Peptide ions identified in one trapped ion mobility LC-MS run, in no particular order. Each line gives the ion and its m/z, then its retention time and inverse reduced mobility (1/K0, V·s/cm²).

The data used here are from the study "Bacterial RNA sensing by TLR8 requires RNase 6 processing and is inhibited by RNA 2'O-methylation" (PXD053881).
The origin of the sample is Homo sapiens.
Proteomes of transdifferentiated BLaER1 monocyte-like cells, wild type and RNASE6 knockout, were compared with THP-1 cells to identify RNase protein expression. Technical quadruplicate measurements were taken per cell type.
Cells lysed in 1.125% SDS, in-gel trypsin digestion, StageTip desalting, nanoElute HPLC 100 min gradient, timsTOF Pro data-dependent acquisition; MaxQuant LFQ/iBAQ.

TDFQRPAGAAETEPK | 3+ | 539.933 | 16.5 min | 0.813
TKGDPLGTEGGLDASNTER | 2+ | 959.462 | 26.8 min | 1.102
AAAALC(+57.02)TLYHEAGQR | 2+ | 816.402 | 43.0 min | 1.079
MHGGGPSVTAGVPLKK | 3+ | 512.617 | 18.4 min | 0.875
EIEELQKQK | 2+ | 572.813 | 9.4 min | 0.913
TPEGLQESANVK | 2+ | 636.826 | 18.0 min | 0.919
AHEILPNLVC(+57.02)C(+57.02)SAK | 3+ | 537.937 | 46.4 min | 0.821
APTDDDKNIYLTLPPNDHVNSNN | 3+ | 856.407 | 54.2 min | 0.911
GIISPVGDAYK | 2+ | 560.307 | 41.8 min | 0.888
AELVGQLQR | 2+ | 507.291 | 27.2 min | 0.846
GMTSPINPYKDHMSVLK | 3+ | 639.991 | 46.8 min | 0.883
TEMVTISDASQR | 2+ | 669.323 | 30.2 min | 0.944
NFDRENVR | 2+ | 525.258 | 7.4 min | 0.852
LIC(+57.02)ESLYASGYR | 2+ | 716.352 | 49.1 min | 0.977
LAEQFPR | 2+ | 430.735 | 23.1 min | 0.755
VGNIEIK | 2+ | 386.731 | 17.5 min | 0.740
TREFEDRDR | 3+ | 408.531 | 2.8 min | 0.718
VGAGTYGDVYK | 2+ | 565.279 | 23.9 min | 0.855
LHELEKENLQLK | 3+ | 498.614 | 24.7 min | 0.800
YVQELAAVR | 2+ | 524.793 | 30.5 min | 0.848
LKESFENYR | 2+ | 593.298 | 18.7 min | 0.919
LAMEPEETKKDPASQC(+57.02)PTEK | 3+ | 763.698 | 17.2 min | 0.914
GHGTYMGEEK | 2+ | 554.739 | 5.6 min | 0.852
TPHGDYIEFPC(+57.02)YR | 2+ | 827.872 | 51.0 min | 1.016
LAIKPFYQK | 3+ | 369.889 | 36.6 min | 0.749
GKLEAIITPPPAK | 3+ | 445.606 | 37.1 min | 0.798
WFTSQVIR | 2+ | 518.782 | 51.5 min | 0.843
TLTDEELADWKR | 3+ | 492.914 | 45.2 min | 0.781
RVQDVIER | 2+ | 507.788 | 11.2 min | 0.837
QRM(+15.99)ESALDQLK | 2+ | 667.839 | 17.5 min | 0.951
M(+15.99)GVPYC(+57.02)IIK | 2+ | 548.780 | 45.7 min | 0.859
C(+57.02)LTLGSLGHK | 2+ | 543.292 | 28.5 min | 0.883
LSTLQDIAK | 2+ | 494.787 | 35.1 min | 0.823
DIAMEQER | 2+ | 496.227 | 15.1 min | 0.836